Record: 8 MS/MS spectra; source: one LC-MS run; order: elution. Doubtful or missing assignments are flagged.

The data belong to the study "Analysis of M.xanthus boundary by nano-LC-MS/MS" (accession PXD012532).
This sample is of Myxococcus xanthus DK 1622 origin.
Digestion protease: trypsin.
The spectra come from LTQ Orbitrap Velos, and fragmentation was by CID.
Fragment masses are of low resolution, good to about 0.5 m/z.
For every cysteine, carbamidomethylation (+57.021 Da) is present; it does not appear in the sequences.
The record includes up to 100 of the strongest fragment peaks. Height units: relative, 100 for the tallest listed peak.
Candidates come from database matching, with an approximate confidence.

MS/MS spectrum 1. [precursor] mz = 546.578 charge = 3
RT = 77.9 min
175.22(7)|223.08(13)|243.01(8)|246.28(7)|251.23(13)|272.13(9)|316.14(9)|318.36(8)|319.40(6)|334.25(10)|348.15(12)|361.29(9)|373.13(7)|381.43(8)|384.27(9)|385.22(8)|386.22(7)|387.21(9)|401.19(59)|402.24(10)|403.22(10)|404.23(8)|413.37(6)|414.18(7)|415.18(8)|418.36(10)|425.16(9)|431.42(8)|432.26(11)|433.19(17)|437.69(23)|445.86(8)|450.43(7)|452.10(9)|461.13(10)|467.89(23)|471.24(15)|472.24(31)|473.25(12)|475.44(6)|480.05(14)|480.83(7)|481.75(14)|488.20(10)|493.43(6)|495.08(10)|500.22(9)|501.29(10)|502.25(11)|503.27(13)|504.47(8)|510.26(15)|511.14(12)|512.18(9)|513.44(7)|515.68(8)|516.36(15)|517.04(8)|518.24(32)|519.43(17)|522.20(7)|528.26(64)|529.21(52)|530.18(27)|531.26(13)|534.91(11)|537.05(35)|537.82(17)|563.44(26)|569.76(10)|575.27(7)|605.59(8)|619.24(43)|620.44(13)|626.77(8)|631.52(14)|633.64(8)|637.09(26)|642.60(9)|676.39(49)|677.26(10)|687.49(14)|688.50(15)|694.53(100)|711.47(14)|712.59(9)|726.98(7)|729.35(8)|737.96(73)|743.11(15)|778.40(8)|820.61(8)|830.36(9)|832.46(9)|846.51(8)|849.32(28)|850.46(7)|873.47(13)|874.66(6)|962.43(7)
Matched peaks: none made
First choice: no confident match
Precursor neutral mass: 1636.712 Da

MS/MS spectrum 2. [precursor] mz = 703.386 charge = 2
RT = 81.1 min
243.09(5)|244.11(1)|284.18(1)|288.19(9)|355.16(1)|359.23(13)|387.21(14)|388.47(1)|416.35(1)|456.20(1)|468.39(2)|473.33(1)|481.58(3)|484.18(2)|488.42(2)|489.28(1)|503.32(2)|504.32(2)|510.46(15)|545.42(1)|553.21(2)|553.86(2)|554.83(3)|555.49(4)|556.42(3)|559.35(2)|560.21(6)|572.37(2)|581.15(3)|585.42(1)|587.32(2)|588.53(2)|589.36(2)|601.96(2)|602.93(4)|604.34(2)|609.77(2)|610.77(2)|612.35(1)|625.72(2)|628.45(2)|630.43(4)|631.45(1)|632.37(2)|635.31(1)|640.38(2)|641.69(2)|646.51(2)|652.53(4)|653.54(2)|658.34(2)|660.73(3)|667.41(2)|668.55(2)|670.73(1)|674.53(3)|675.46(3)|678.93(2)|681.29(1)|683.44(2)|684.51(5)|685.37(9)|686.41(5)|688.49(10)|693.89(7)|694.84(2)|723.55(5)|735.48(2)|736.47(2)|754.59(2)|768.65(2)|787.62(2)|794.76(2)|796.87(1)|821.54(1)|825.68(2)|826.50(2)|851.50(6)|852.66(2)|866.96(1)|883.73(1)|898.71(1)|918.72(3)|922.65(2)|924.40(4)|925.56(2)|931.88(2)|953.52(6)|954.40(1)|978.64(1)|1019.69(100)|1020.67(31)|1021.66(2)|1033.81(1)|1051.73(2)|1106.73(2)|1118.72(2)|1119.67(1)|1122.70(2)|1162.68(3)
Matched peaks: 288.19: b3, 359.23: a4, 387.21: b4, 484.18: b5, 510.46: y12²⁺, 555.49: b6, 652.53: y7, 653.54: y7 iso1, 683.44: b8, 723.55: y8, 754.59: b9, 851.50: y10, 852.66: y10 iso1, 922.65: y11, 1019.69: y12, 1020.67: y12 iso1, 1051.73: b12
First choice: VGMVPAGAAALIAAGH (99%)
Modified residues: none; Precursor neutral mass: 1404.757 Da

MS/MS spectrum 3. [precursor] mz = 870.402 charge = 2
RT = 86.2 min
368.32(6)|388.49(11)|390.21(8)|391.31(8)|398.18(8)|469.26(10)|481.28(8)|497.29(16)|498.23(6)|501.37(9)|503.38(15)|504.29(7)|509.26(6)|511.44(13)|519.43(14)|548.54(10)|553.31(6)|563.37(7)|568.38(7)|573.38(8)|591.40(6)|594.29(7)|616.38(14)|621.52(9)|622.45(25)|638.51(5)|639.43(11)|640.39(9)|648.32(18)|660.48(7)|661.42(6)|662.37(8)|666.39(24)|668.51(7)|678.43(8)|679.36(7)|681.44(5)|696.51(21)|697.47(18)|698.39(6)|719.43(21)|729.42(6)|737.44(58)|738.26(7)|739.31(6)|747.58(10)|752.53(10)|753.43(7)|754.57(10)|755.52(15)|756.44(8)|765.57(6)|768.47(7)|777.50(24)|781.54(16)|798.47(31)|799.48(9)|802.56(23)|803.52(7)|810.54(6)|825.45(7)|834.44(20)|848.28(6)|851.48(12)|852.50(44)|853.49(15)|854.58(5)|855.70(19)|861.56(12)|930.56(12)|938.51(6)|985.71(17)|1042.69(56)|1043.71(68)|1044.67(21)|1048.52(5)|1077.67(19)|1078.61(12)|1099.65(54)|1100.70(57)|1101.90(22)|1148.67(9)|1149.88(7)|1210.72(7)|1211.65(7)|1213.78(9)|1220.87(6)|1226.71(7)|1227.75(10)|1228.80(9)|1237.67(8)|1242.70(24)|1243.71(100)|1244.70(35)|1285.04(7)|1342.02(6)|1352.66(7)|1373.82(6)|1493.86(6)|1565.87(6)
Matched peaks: 368.32: b3, 469.26: a4, 497.29: b4, 498.23: b4 iso1, 503.38: y4, 504.29: y4 iso1, 594.29: b5, 616.38: y5, 622.45: y10²⁺, 681.44: b6, 802.56: y6, 803.52: y6 iso1, 861.56: prec-H2O²⁺, 930.56: y7, 938.51: b8, 1226.71: y10-NH3, 1237.67: b10, 1243.71: y10, 1244.70: y10 iso1, 1352.66: b11, 1565.87: b13
First choice: YGFEPSQ[Deamidated]QWLDNVR (98%)
Modified residues: deamidation on Q7; Precursor neutral mass: 1738.789 Da

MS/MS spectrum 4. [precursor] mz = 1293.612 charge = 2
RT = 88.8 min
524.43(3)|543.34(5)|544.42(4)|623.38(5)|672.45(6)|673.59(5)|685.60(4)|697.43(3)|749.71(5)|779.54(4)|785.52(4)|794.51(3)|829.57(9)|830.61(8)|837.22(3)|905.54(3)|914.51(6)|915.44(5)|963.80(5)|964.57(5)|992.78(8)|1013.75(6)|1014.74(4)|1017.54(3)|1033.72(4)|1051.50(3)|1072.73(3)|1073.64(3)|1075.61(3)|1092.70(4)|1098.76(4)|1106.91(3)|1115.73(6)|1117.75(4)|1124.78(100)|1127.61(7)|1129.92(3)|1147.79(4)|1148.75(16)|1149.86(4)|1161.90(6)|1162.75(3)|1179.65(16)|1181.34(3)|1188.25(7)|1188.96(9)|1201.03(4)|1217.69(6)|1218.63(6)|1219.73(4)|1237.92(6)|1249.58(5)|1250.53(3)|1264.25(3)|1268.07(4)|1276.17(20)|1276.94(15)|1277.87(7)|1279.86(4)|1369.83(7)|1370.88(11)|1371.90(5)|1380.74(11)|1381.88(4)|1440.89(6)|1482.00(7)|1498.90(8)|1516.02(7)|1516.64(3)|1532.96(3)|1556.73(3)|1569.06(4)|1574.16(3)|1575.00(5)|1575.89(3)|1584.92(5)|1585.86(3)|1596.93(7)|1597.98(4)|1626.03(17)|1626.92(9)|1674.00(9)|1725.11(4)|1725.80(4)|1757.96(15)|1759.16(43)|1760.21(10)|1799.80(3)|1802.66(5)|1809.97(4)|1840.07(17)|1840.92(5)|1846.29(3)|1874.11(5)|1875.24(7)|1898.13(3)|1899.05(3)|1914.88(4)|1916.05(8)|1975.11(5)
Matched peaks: 543.34: y5, 672.45: y6, 697.43: b7-NH3, 785.52: y7, 829.57: b8, 914.51: y8, 1013.75: y9, 1014.74: y9 iso1, 1217.69: b12, 1218.63: b12 iso1, 1369.83: y12, 1440.89: y13, 1556.73: b15-NH3, 1757.96: y16, 1898.13: b18-NH3, 1899.05: b18-NH3 iso1, 1914.88: b18
First choice: NPSTVNTDPYGAGWIVEIEPSDPK (75%)
Precursor neutral mass: 2585.209 Da

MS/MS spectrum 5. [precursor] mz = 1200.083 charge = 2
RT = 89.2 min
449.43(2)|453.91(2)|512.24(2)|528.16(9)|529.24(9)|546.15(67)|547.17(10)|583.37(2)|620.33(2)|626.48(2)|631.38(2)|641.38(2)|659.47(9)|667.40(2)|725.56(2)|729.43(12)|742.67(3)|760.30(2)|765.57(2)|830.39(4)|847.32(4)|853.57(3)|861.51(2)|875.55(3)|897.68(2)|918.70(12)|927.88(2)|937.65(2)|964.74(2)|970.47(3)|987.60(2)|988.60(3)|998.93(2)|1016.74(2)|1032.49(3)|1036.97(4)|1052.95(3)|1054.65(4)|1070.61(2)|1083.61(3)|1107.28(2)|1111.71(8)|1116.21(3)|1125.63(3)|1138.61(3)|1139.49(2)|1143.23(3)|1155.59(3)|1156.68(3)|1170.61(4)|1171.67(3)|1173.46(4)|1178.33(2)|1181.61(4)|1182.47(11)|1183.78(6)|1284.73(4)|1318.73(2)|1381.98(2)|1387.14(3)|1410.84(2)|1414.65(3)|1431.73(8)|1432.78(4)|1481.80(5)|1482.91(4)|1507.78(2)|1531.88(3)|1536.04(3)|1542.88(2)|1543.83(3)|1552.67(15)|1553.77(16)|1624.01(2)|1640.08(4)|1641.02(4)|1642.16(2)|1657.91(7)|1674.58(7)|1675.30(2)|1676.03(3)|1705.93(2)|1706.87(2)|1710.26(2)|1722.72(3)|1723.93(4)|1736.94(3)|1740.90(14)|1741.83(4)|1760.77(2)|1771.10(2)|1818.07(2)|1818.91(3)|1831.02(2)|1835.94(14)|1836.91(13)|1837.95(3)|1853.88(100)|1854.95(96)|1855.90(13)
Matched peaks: 528.16: y6-H2O, 546.15: y6, 547.17: y6 iso1, 659.47: y7, 725.56: b7, 760.30: y8, 765.57: b8-NH3, 830.39: y9-NH3, 847.32: y9, 918.70: y10 or b17-H2O²⁺, 1284.73: y13, 1414.65: y14-NH3, 1431.73: y14, 1432.78: y14 iso1, 1481.80: b13, 1482.91: b13 iso1, 1552.67: b14, 1553.77: b14 iso1, 1723.93: b16-NH3, 1740.90: b16, 1741.83: b16 iso1, 1835.94: b17-H2O, 1853.88: b17, 1854.95: b17 iso1
First choice: VLVDANLGWFHQTASTLPGDGSN (90%)
Modified residues: none; Precursor neutral mass: 2398.151 Da

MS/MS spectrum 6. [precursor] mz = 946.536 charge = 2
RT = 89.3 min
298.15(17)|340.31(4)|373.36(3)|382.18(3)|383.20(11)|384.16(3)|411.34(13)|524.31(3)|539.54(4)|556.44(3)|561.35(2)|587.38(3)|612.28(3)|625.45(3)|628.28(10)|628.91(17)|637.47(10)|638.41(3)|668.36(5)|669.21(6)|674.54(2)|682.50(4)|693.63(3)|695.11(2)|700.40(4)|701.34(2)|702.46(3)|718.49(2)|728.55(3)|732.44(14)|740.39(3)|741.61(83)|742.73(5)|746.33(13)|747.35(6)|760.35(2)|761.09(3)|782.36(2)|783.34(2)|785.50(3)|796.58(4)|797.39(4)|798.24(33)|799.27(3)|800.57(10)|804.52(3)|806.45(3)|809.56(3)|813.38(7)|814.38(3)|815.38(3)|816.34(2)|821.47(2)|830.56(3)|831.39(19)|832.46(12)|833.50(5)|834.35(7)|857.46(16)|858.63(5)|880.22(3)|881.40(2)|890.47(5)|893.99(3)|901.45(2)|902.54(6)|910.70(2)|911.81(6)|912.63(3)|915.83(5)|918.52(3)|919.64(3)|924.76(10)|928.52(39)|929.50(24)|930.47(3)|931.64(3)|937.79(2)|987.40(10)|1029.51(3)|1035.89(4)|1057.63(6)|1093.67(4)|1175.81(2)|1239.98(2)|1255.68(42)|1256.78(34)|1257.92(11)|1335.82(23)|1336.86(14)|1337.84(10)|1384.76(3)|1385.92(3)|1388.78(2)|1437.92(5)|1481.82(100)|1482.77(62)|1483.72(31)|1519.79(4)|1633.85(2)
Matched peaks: 298.15: b3, 373.36: y3, 383.20: a4, 411.34: b4, 628.28: y12²⁺, 637.47: b6, 638.41: b6 iso1, 732.44: y14-H2O²⁺, 741.61: y14²⁺, 798.24: y15²⁺, 800.57: y7, 857.46: y8, 858.63: y8 iso1, 928.52: y9, 929.50: y9 iso1, 1057.63: y10, 1255.68: y12, 1256.78: y12 iso1, 1384.76: y13, 1388.78: b14, 1481.82: y14, 1482.77: y14 iso1, 1519.79: b15
First choice: LLALPEPTEAGPAQMLIK (99%)
Modified residues: none; Precursor neutral mass: 1891.057 Da

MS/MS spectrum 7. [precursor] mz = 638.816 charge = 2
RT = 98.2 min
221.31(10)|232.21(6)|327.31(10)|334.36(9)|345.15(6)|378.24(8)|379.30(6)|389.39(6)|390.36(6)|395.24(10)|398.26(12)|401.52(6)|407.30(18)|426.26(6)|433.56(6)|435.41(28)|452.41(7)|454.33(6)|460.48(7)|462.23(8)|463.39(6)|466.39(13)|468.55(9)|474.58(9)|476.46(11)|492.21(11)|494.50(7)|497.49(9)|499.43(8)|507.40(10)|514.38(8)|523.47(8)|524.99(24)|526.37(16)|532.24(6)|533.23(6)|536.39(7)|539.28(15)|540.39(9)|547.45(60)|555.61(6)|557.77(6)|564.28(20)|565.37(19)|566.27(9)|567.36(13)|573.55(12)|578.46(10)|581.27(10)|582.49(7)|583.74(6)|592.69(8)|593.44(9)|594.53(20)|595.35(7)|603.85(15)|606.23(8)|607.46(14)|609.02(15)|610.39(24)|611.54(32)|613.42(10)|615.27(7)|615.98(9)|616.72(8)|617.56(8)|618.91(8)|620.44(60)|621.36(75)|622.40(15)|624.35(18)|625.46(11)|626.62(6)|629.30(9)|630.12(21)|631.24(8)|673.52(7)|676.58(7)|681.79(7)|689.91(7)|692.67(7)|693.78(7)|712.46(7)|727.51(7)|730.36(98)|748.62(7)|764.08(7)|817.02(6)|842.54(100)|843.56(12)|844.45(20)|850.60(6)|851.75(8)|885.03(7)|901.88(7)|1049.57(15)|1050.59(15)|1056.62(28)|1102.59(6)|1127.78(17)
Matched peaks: 221.31: y2, 334.36: y3, 407.30: a4, 435.41: b4, 514.38: b5-H2O, 532.24: b5, 547.45: y5, 613.42: b6-H2O, 630.12: prec-H2O²⁺, 712.46: b7-H2O, 730.36: b7, 842.54: y8, 843.56: y8 iso1, 844.45: b8, 1056.62: b10, 1127.78: b11
First choice: GDDFPVVNVLAM (99%)
Modified residues: none; Precursor neutral mass: 1275.617 Da

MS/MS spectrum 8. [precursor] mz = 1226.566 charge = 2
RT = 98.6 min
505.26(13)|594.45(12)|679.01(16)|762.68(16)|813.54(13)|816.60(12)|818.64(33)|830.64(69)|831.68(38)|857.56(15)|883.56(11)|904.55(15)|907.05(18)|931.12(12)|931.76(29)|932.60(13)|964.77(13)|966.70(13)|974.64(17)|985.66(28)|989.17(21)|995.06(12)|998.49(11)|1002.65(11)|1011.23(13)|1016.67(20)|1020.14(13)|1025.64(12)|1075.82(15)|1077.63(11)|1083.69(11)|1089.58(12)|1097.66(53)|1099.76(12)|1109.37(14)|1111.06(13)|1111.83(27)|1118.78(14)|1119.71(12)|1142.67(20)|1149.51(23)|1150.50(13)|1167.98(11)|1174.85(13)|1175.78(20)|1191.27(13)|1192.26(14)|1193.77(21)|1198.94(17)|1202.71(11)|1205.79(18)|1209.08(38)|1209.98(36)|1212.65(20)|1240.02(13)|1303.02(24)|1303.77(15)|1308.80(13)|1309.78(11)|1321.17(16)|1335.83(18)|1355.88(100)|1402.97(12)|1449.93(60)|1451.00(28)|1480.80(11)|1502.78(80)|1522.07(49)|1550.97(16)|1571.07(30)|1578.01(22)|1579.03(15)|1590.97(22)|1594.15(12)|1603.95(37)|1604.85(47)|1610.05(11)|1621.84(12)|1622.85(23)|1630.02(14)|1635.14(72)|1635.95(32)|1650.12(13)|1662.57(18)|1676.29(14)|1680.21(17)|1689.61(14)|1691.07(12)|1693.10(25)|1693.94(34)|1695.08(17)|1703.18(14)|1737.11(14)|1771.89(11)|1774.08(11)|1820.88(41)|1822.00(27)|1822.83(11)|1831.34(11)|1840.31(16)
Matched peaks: 594.45: a6, 816.60: b8, 830.64: y8, 831.68: y8 iso1, 931.76: y9, 932.60: y9 iso1, 974.64: a10, 985.66: b10-NH3, 1002.65: b10, 1099.76: y10-H2O, 1149.51: b11, 1150.50: b11 iso1, 1202.71: b12-H2O, 1335.83: b13, 1522.07: b14, 1604.85: b15-H2O, 1622.85: b15, 1693.94: y16, 1695.08: y16 iso1
First choice: SGSNEFHGSVFAN[Deamidated]WTPGTLEGTR (35%); or SGSN[Deamidated]EFHGSVFANWTPGTLEGTR (15%); or SGSNEFHGSVFANWTPGTLEGTR as its M+1 isotope (10%)
Precursor neutral mass: 2451.117 Da